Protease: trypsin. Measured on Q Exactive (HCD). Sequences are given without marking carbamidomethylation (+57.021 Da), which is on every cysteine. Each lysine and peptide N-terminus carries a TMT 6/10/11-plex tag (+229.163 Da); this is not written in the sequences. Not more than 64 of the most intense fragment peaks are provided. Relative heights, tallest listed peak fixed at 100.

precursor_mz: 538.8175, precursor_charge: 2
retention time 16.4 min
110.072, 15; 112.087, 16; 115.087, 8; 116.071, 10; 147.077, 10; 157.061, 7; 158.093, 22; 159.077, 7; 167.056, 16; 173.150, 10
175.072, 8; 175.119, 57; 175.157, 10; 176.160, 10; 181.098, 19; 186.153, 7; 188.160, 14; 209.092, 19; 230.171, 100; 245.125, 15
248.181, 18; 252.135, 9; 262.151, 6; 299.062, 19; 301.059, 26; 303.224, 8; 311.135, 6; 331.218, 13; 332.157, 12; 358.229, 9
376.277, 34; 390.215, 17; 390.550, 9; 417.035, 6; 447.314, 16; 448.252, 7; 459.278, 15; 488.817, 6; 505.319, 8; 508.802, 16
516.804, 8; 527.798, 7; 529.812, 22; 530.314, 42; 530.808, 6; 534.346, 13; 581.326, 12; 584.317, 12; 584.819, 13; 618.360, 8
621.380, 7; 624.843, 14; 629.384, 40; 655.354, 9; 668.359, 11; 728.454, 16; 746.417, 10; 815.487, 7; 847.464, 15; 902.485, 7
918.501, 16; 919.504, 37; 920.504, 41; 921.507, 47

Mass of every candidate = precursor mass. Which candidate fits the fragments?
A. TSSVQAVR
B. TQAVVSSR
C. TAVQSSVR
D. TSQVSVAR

Final answer: B, TQAVVSSR.

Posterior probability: 99%
Annotation: 112.09 (immonium R-NH3), 158.09 (y1-NH3), 175.12 (y1), 230.17 (tag ion), 245.13 (y2-NH3), 262.15 (y2), 303.22 (a1), 331.22 (b1), 332.16 (y3-NH3), 448.25 (y4), 459.28 (b2), 529.81 (p-H2O++), 530.31 (b3), 618.36 (y6), 629.38 (b4), 728.45 (b5), 746.42 (y7), 815.49 (b6)